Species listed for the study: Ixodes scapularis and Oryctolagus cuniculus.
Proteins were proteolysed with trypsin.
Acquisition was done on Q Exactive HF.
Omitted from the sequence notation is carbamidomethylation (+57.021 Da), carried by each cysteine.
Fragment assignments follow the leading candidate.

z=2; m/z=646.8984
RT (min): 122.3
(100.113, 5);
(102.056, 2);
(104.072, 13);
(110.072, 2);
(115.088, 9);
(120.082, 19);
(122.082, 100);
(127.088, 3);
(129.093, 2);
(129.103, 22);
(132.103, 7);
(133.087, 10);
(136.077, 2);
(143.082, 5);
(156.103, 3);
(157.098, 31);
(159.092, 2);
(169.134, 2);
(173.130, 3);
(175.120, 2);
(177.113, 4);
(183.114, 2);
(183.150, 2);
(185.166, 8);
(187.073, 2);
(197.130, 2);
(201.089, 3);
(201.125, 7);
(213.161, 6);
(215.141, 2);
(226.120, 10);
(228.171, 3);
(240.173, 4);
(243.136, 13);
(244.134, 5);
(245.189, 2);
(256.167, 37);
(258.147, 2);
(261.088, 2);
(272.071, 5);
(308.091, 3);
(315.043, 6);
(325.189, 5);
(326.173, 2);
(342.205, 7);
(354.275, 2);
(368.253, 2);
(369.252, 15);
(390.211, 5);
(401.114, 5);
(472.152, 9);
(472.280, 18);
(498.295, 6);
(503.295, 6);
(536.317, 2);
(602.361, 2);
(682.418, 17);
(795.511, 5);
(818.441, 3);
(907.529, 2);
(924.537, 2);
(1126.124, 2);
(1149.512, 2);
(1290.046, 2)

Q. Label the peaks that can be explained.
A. 472.280 [y_4], 682.418 [y_6 +PL], 924.537 [y_8 +EI], 157.098 [b_1 +(+43.01)-L], 256.167 [b_2 +V], 369.252 [b_3 +I], 498.295 [b_4 +E], 258.147 [y_2-H2O], 129.103 [a_1], 228.171 [a_2], 326.173 [int(PVE)], 342.205 [int(VIE)], 102.056 [imm. E]

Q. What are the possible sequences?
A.
  (+43.01)-LVIEIPLPVEK, 0.90

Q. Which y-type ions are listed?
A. y4, y6 and y8.

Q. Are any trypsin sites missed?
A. Zero.

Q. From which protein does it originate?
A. Heat shock protein 20.5, putative (8032367, B7PWF5, Ixodes scapularis), residues 161 to 171.

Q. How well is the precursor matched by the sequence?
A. Using the theoretical m/z of 646.8948, one obtains an error of +5.5 ppm.